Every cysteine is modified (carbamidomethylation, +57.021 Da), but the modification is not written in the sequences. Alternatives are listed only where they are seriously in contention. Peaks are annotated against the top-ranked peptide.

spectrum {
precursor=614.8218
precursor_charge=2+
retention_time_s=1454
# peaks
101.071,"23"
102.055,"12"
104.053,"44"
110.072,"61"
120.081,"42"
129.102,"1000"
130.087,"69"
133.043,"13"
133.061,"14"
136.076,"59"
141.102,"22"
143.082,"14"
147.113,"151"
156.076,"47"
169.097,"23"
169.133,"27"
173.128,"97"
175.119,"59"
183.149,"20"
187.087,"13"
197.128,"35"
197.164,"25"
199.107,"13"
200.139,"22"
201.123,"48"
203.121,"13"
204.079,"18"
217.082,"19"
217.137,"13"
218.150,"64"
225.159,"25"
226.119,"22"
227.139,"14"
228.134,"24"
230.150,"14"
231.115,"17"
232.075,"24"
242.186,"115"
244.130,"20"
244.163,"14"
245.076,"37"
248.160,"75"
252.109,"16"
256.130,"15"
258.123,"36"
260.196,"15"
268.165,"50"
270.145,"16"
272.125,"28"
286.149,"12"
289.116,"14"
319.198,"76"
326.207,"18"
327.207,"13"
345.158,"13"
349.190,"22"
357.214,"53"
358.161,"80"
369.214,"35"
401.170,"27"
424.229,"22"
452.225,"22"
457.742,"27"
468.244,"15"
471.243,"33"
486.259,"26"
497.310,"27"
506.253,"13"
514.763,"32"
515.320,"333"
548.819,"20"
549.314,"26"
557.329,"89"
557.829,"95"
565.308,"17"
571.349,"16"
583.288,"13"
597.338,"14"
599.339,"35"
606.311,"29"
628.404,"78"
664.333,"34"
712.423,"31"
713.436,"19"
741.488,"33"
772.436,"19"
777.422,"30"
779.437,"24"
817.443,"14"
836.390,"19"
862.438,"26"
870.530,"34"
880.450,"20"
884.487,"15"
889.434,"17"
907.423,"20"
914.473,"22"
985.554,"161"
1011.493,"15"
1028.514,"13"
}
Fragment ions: 147.113 y1 +K, 218.150 y2 +A, 349.190 y3 +M, 664.333 y6 +DSL, 777.422 y7 +I, 914.473 y8 +H, 457.742 y8++, 1028.514 y9 +N, 514.763 y9++, 201.123 b2 +SL, 452.225 b4 +NH, 565.308 b5 +I, 880.450 b8 +DSL, 1011.493 b9 +M, 506.253 b9++, 129.102 y1-H2O, 130.087 y1-NH3, 200.139 y2-H2O, 862.438 b8-H2O, 173.128 a2, 424.229 a4, 606.311 prec-NH3++, 104.053 Imm-M, 110.072 Imm-H
Best hit: SLNHIDSLMAK
Confidence: 99%
Modified residues: none
Precursor mass error: +0.7 ppm
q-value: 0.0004
Neutral mass: 1227.629 Da
Specificity: one end was not made by the enzyme

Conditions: The sample derives from Arabidopsis thaliana. Conditions of this sample: material: anthers; time: flower stage 12-15; genotype: QQS overexpression (35S:QQS-GFP); extract: anti-GFP immunoprecipitation. Proteins were subjected to digestion with trypsin. The spectra come from LTQ, and fragmentation was by HCD.